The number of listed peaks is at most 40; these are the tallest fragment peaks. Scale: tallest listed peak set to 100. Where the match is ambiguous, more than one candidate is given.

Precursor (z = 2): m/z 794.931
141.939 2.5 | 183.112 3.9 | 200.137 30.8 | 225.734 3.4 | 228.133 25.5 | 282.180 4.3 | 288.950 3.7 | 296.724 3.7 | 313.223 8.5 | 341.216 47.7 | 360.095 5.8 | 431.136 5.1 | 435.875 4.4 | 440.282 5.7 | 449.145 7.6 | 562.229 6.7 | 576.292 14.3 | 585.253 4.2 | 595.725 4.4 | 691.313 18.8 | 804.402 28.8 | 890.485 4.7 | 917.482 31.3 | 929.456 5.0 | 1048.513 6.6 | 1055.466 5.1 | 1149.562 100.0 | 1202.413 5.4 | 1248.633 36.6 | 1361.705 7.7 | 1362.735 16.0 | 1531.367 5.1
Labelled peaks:
  576.292 y(5)
  691.313 y(6)
  804.402 y(7)
  917.482 y(8)
  1048.513 y(9)
  1149.562 y(10)
  1248.633 y(11)
  1361.705 y(12)
  228.133 b(2)
  341.216 b(3)
  440.282 b(4)
  200.137 a(2)
  313.223 a(3)
Call: NLLVTMLIDQLCGR (0.99)
Mods: none
Calculated monoisotopic mass: 1587.8477 Da
Explained intensity: 78%
Cleavages seen: 8 of 13
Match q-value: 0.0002
Measured neutral mass: 1587.847 Da

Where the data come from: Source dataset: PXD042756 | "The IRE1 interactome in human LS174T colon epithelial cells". Taxonomy: Homo sapiens. The sample: strain: LS174T; material: colon epithelial cell line. The peptides result from digestion with trypsin. Measured on Q Exactive. The software merged each recognised isotope cluster into one peak at charge 1.